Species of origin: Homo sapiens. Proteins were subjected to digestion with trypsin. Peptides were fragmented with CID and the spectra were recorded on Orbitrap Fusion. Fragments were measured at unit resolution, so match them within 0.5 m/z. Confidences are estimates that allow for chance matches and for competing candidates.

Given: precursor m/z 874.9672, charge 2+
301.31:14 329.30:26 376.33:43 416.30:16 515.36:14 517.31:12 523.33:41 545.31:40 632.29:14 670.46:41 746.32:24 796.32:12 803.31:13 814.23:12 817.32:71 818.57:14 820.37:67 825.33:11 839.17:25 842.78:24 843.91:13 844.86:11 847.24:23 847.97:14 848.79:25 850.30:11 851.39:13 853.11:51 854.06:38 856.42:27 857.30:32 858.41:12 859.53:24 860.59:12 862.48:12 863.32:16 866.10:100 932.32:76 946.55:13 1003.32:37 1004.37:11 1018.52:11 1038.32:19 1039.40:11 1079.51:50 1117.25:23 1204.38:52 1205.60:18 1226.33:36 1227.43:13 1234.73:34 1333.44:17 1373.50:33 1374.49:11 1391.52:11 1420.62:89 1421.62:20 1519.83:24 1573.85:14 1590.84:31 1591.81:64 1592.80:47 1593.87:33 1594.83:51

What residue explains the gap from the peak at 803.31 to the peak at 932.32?
Peak-to-peak difference 129.01; matches glutamate (E), residue mass 129.04.

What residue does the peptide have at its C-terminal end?
That is lysine (K).

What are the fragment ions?
376.33 = y1+ +K[TMT6plex]; 523.33 = y2+ +F; 670.46 = y3+ +F; 817.32 = y4+ +F; 946.55 = y5+ +E; 1003.32 = y6+ +G; 1204.38 = y8+ +SN; 1333.44 = y9+ +E; 1420.62 = y10+ +S; 329.30 = b1+ +[TMT6plex]-V; 416.30 = b2+ +S; 545.31 = b3+ +E; 632.29 = b4+ +S; 746.32 = b5+ +N; 803.31 = b6+ +G; 932.32 = b7+ +E; 1079.51 = b8+ +F; 1226.33 = b9+ +F; 1373.50 = b10+ +F; 301.31 = a1+; 517.31 = a3+; 866.10 = precursor-H2O++; 1004.37 = y6+ isotope; 1227.43 = b9+ isotope; 1374.49 = b10+ isotope; 1421.62 = y10+ isotope

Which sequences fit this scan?
[TMT6plex]-VSESNGEFFFK[TMT6plex]
Confidence in the match: very strong
Runners-up: none in contention

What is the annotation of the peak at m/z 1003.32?
At m/z 1003.32: y6+, corresponding to the last 6 residues (GEFFFK), charge 1+.

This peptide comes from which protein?
Integrator complex subunit 2 (INTS2, Q9H0H0), residues 153 to 163.

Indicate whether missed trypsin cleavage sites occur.
No.